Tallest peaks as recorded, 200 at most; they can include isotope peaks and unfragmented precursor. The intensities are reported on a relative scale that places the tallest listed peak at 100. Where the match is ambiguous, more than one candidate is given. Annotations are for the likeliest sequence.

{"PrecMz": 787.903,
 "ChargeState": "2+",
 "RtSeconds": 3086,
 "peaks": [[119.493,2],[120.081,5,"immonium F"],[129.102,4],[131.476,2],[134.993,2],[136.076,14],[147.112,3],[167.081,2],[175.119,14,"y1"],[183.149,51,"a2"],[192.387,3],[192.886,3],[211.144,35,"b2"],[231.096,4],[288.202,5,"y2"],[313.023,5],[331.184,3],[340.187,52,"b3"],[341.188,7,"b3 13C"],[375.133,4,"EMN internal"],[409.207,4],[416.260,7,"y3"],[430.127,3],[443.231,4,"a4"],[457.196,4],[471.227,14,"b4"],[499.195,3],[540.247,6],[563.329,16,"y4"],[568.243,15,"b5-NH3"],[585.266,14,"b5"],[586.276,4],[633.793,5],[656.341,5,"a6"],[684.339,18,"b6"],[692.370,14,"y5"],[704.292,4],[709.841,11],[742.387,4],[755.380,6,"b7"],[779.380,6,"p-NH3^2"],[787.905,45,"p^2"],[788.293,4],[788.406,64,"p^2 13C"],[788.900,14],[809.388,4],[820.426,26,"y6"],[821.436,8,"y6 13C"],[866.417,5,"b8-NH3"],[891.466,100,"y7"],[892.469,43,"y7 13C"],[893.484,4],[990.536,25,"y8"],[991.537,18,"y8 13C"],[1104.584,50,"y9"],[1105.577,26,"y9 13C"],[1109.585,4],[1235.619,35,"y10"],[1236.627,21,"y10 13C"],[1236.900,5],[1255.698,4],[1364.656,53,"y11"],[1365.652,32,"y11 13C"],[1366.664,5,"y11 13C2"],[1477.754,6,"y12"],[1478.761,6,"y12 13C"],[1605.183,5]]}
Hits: {"PLEMNVAQEFQLR": 0.99}
Modified residues: none | Explained intensity: 86% | Backbone bonds with an ion: 12 of 12 | Taxon: Homo sapiens | Order not fixed by the main ion series: none

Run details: Source organism: Homo sapiens. Which fragmentation method? HCD.